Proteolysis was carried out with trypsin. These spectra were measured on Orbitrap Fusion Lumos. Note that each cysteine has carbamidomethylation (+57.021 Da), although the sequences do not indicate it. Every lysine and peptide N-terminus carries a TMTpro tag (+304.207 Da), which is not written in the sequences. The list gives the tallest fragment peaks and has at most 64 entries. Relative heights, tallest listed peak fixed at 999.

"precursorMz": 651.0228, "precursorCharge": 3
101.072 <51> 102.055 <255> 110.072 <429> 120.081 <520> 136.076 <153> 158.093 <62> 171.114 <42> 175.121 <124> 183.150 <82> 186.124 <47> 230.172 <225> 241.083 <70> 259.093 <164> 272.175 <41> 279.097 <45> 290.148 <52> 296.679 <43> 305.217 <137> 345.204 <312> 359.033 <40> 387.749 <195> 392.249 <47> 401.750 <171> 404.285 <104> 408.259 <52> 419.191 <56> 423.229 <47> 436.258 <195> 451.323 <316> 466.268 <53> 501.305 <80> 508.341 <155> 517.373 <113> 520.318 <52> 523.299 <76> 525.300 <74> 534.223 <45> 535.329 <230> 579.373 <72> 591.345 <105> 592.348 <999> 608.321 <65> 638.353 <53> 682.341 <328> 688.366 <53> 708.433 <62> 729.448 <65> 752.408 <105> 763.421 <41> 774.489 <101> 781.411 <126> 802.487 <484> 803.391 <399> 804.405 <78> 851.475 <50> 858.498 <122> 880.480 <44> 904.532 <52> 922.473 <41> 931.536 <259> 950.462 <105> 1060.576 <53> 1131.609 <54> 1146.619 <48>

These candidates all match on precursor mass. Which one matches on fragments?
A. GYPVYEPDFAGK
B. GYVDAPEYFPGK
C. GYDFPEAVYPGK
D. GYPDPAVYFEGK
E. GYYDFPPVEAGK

Option E, GYYDFPPVEAGK. Match counts for b and y ions: 4 for A, 3 for B, 3 for C, 3 for D and 10 for E.

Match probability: 0.99
Interpreted peaks: 102.055 Imm-E, 120.081 Imm-F, 136.076 Imm-Y, 305.217 intact tag, 451.323 y1, 501.305 y7²⁺, 508.341 y2, 525.300 b2, 579.373 y3, 688.366 b3, 708.433 y4, 803.391 b4, 904.532 y6, 950.462 b5